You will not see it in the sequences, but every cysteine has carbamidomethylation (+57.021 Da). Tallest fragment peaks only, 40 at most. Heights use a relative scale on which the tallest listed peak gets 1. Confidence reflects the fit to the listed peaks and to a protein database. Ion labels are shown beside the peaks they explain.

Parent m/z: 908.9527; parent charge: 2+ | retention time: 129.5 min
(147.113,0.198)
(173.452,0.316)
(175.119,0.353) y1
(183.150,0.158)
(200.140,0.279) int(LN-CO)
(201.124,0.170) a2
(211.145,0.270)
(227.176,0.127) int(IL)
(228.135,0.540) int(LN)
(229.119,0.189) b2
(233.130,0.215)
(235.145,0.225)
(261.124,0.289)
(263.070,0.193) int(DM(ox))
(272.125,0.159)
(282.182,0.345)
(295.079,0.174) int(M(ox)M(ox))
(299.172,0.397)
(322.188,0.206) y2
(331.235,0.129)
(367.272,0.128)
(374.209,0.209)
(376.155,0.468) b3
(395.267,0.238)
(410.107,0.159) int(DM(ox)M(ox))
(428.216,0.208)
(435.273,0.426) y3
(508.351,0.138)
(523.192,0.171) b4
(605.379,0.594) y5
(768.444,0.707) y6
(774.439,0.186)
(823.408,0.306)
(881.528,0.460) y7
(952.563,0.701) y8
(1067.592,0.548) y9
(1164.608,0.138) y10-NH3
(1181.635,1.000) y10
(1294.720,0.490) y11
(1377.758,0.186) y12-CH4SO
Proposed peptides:
* LDM(ox)M(ox)LNDALYGILFR, 99%
Modified residues: oxidation on M3 and oxidation on M4 | Calculated mass: 1815.8899 Da | Precursor error: +0.5 ppm | Bond coverage: 12 of 14 | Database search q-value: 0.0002 | Organism: Fusobacterium nucleatum | Precursor neutral mass: 1815.891 Da

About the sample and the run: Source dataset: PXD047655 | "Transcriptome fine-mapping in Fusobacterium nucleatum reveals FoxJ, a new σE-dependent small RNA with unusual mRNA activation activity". Species sampled: Fusobacterium nucleatum subsp. nucleatum ATCC 23726. The sample: strain: ATCC 23726; material: cells; genome: NZ_CP028109.1. Protein digestion was performed with trypsin. Recorded with HCD fragmentation (instrument: Orbitrap Fusion).